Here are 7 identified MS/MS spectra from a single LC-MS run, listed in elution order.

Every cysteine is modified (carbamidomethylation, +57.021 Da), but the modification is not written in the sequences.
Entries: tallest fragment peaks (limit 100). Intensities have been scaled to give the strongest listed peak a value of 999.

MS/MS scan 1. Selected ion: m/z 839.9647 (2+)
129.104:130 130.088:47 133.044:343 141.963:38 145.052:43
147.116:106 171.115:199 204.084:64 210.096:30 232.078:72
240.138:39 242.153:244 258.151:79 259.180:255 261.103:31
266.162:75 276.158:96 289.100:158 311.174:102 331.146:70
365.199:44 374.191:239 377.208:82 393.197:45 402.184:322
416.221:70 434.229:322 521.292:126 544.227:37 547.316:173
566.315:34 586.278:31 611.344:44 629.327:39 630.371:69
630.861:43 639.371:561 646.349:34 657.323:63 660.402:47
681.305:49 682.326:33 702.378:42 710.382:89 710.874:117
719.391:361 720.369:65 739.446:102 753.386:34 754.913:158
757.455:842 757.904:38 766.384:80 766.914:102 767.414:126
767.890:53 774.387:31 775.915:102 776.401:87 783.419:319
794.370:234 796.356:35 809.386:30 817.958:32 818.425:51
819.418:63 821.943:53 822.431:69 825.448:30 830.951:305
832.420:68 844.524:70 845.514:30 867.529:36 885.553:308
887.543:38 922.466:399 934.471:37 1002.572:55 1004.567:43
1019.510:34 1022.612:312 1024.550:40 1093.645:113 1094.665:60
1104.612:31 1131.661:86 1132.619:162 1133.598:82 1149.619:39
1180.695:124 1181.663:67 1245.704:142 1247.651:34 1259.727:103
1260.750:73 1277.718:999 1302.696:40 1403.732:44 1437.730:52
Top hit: IGACPSAHKPLLGTEK
Match confidence: secure
Also possible: n/a
Chemical formula: C73H123N21O22S
Precursor mass error: +16.4 ppm
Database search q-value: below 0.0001
Ion assignments: 147.116 -> y1+ +K; 276.158 -> y2+ +E; 377.208 -> y3+ +T; 434.229 -> y4+ +G; 547.316 -> y5+ +L; 660.402 -> y6+ +L; 757.455 -> y7+ +P; 885.553 -> y8+ +K; 1022.612 -> y9+ +H; 1093.645 -> y10+ +A; 1180.695 -> y11+ +S; 1277.718 -> y12+ +P; 639.371 -> y12++; 719.391 -> y13++ +C; 754.913 -> y14++ +A; 783.419 -> y15++ +G; 171.115 -> b2+ +IG; 242.153 -> b3+ +A; 402.184 -> b4+ +C; 586.278 -> b6+ +PS; 794.370 -> b8+ +AH; 922.466 -> b9+ +K; 1019.510 -> b10+ +P; 1132.619 -> b11+ +L; 1245.704 -> b12+ +L; 1302.696 -> b13+ +G; 702.378 -> b14++ +T; 766.914 -> b15++ +E; 129.104 -> y1-H2O+; 130.088 -> y1-NH3+; 258.151 -> y2-H2O+; 416.221 -> y4-H2O+; 739.446 -> y7-H2O+; 867.529 -> y8-H2O+; 1259.727 -> y12-H2O+; 630.371 -> y12-H2O++; 630.861 -> y12-NH3++; 710.382 -> y13-H2O++; 710.874 -> y13-NH3++; 757.904 -> b15-H2O++; 374.191 -> a4+; 1104.612 -> a11+; 830.951 -> parent-H2O++; 204.084 -> internal AC-CO; 232.078 -> internal AC; 266.162 -> internal HK; 289.100 -> internal GAC; 521.292 -> internal PSAHK; 611.344 -> internal PLLGTE; 133.044 -> immonium C(cam); 767.414 -> b15++ isotope

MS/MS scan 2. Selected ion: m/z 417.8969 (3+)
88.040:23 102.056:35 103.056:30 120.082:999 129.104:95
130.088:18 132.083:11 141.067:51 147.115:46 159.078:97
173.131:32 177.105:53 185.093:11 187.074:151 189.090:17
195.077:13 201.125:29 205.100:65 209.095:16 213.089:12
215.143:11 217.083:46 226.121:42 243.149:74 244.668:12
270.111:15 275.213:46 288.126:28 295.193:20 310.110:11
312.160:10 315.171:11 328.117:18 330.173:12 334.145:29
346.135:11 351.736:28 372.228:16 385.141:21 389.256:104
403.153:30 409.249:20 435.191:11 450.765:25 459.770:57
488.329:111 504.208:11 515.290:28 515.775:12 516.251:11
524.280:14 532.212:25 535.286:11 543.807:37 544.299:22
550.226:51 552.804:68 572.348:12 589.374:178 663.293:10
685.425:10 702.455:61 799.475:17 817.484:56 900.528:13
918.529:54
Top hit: TVEGEFTGVGKK
Match confidence: probable
Also possible: n/a
Chemical formula: C55H90N14O19
Precursor mass error: +14.5 ppm
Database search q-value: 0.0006
Ion assignments: 147.115 -> y1+ +K; 275.213 -> y2+ +K; 488.329 -> y5+ +GVG; 244.668 -> y5++; 589.374 -> y6+ +T; 295.193 -> y6++; 201.125 -> b2+ +TV; 330.173 -> b3+ +E; 129.104 -> y1-H2O+; 130.088 -> y1-NH3+; 572.348 -> y6-NH3+; 312.160 -> b3-H2O+; 173.131 -> a2+; 141.067 -> internal TG-H2O; 159.078 -> internal TG; 187.074 -> internal EG; 315.171 -> internal TGVG; 334.145 -> internal GEF; 102.056 -> immonium E; 120.082 -> immonium F

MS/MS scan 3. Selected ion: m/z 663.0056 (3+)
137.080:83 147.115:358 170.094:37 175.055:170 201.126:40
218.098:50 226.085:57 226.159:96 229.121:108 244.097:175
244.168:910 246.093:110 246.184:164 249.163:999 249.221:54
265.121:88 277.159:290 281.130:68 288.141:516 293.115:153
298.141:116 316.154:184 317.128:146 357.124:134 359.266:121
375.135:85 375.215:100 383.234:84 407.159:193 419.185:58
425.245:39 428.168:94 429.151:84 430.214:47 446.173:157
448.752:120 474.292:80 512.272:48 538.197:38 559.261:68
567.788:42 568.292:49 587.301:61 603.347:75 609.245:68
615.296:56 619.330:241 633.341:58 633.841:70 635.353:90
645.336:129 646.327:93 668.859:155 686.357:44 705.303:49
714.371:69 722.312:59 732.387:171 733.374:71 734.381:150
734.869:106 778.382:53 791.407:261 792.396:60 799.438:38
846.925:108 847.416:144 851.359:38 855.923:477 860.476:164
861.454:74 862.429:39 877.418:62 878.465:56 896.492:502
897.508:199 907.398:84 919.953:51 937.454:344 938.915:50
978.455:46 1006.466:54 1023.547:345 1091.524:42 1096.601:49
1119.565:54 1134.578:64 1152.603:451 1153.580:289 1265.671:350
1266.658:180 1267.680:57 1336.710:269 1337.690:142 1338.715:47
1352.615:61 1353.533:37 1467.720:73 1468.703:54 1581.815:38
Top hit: LYGCLDRLFVCASWAR
Match confidence: probable
Also possible: n/a
Chemical formula: C89H135N25O23S2
Precursor mass error: +17.4 ppm
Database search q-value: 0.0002
Ion assignments: 1265.671 -> y10+; 633.341 -> y10++; 855.923 -> y14++; 937.454 -> y15++ +Y; 277.159 -> b2+ +LY; 619.330 -> b10++; 1468.703 -> b12+ +CA; 734.869 -> b12++; 778.382 -> b13++ +S; 846.925 -> y14-H2O++; 847.416 -> y14-NH3++; 862.429 -> b14-H2O++; 249.163 -> a2+; 446.173 -> internal GCLD; 633.841 -> y10++ isotope

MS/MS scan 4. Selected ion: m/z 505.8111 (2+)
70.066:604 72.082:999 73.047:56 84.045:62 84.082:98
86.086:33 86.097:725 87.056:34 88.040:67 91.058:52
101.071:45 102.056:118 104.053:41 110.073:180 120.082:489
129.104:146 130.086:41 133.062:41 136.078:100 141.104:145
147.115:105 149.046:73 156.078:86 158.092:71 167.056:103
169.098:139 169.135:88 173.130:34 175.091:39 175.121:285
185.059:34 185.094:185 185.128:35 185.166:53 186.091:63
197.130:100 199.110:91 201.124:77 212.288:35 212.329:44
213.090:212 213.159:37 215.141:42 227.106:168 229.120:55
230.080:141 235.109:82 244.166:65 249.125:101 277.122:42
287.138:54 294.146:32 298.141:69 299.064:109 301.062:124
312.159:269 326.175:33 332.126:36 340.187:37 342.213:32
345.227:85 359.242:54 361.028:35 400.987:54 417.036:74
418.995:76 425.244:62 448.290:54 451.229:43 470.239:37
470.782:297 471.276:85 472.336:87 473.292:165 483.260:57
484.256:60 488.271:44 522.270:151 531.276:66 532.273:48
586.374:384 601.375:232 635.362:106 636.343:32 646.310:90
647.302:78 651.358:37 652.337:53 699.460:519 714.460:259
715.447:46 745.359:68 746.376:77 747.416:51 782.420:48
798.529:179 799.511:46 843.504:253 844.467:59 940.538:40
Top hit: [-17.0265]-QTVVQLALR
Match confidence: probable
Also possible: n/a
Chemical formula: C45H79N13O13
Precursor mass error: +15.4 ppm
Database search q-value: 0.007
Ion assignments: 175.121 -> y1+ +R; 359.242 -> y3+ +AL; 699.460 -> y6+ +VQL; 798.529 -> y7+ +V; 213.090 -> b2+ +[-17.0265]-QT; 312.159 -> b3+ +V; 158.092 -> y1-NH3+; 294.146 -> b3-H2O+; 84.045 -> a1+; 185.094 -> a2+; 72.082 -> immonium V; 86.097 -> immonium L/I; 101.071 -> immonium Q

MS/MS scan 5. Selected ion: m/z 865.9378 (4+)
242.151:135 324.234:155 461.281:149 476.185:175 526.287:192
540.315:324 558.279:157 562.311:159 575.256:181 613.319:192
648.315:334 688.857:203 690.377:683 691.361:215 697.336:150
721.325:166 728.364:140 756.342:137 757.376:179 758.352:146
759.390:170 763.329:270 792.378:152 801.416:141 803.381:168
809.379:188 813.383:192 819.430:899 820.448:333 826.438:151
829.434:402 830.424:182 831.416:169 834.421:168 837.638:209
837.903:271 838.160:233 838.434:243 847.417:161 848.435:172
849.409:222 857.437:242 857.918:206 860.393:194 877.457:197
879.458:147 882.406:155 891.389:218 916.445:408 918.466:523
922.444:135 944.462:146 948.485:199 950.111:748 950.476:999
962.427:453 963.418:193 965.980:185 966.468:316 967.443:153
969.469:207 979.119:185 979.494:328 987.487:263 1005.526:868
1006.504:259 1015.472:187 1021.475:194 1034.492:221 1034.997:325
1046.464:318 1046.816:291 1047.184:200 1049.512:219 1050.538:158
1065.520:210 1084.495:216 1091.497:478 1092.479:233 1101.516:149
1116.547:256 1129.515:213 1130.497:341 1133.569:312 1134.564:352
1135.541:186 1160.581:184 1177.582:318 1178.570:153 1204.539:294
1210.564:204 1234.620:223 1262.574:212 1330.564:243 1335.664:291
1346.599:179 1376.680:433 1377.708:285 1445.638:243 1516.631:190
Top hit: LPISDSPPDTQEIHVIEQEKLEAQDSGEEAR
Match confidence: probable
Also possible: n/a
Chemical formula: C146H234N40O57
Precursor mass error: +16.7 ppm
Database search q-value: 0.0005
Ion assignments: 763.329 -> y7+; 891.389 -> y8+ +Q; 962.427 -> y9+ +A; 1204.539 -> y11+ +LE; 916.445 -> y16++; 965.980 -> y17++ +V; 1034.492 -> y18++ +H; 813.383 -> y21+++ +QEI; 950.111 -> y25+++; 979.119 -> y26+++ +S; 1116.547 -> y30+++; 324.234 -> b3+ +LPI; 526.287 -> b5+ +SD; 613.319 -> b6+ +S; 922.444 -> b9+ +PPD; 857.437 -> b23+++; 1210.564 -> y21-H2O++; 1133.569 -> b11-H2O+; 1262.574 -> b12-H2O+; 1376.680 -> b13-NH3+; 757.376 -> b14-NH3++; 1034.997 -> y18++ isotope; 1134.564 -> b11-H2O+ isotope

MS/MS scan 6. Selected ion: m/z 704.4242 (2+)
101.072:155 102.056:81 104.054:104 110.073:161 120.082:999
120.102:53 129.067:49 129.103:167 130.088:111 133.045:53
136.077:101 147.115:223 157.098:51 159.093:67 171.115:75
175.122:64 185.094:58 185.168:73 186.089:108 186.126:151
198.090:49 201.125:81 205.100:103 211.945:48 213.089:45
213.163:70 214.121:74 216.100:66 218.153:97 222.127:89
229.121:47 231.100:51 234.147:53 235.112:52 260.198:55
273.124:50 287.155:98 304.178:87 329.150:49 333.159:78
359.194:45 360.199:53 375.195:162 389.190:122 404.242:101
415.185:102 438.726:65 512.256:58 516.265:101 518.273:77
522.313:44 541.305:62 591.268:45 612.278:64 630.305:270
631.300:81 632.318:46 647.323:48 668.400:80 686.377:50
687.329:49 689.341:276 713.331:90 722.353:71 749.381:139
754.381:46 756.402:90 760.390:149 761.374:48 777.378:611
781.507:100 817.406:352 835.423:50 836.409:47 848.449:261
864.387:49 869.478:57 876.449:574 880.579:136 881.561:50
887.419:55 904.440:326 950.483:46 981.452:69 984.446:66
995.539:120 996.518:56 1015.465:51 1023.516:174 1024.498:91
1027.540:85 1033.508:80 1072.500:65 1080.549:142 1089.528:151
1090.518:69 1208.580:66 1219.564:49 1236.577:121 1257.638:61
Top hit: LGEDIVITAHVLK
Match confidence: probable
Also possible: n/a
Chemical formula: C64H110N16O19
Precursor mass error: +14.6 ppm
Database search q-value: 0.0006
Ion assignments: 147.115 -> y1+ +K; 260.198 -> y2+ +L; 668.400 -> y6+; 781.507 -> y7+ +I; 880.579 -> y8+ +V; 171.115 -> b2+ +LG; 415.185 -> b4+ +ED; 129.103 -> y1-H2O+; 130.088 -> y1-NH3+; 102.056 -> immonium E; 110.073 -> immonium H

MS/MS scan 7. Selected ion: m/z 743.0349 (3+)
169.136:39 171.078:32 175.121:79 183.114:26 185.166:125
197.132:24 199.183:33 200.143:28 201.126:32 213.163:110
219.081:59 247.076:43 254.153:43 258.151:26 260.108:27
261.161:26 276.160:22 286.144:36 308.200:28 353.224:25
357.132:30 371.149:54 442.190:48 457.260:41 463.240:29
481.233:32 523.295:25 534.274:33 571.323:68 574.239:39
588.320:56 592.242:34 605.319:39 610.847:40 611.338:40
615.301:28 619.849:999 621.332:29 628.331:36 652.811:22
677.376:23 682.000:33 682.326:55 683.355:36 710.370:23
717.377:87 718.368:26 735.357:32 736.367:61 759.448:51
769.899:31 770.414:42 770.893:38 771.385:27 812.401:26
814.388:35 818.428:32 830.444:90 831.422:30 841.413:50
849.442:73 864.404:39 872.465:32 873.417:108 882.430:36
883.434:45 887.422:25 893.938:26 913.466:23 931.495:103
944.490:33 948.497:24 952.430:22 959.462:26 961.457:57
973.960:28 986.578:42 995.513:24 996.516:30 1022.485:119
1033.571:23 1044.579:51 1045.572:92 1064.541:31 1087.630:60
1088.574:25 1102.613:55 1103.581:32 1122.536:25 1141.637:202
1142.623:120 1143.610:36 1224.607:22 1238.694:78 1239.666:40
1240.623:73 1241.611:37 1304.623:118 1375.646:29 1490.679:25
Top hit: QMNMSPPPGNAGPVIMSIEEK
Match confidence: probable
Also possible: n/a
Chemical formula: C94H155N25O31S3
Precursor mass error: +15.5 ppm
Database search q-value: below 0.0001
Ion assignments: 276.160 -> y2+ +EK; 605.319 -> y5+ +SIE; 736.367 -> y6+ +M; 849.442 -> y7+ +I; 948.497 -> y8+ +V; 1045.572 -> y9+ +P; 523.295 -> y9++; 769.899 -> y15++; 818.428 -> y16++ +P; 260.108 -> b2+ +QM; 258.151 -> y2-H2O+; 831.422 -> y7-H2O+; 931.495 -> y8-NH3+; 357.132 -> b3-NH3+

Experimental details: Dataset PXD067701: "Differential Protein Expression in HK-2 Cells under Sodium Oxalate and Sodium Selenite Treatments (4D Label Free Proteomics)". The sample material stems from Homo sapiens. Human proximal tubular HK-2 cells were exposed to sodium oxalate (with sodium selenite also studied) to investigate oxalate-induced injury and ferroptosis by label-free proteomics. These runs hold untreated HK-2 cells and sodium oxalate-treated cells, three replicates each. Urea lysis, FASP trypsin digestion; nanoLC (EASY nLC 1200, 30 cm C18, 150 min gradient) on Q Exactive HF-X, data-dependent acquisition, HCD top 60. Conditions of this sample: strain: HK-2; material: cells; treatment: sodium oxalate. The digestion used trypsin. The data were collected using HCD fragmentation.